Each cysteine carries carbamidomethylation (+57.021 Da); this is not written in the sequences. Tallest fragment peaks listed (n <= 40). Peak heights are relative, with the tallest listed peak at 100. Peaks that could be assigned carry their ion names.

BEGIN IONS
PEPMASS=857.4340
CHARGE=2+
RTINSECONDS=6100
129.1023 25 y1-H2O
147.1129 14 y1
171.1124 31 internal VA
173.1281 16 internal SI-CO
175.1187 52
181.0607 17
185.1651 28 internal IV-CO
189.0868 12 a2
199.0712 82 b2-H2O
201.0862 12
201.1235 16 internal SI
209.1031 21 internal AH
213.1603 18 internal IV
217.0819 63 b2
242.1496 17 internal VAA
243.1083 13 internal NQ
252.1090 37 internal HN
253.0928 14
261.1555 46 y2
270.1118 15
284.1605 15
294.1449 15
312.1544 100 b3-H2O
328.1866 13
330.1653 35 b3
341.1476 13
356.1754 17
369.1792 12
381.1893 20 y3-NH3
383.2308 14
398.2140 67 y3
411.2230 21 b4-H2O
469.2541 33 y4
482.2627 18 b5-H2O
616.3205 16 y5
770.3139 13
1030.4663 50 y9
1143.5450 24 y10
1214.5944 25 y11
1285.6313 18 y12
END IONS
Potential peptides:
  ESIVAAIGDNQFAHNK, 99%
Modifications: none
Chemical formula: C74H116N22O25
Calculated mass: 1712.8482 Da
Error: +3.1 ppm
Explained intensity: 80%
Bonds covered: 11 of 15
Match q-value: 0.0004
Organism: Chlamydomonas reinhardtii
Residues the ladder does not order: E1-S2, G8-Q11

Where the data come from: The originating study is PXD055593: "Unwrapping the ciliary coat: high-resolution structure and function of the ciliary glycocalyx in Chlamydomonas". The sample comes from Chlamydomonas reinhardtii. Protein digestion was performed with trypsin. MS/MS on Q Exactive HF, fragmentation by HCD.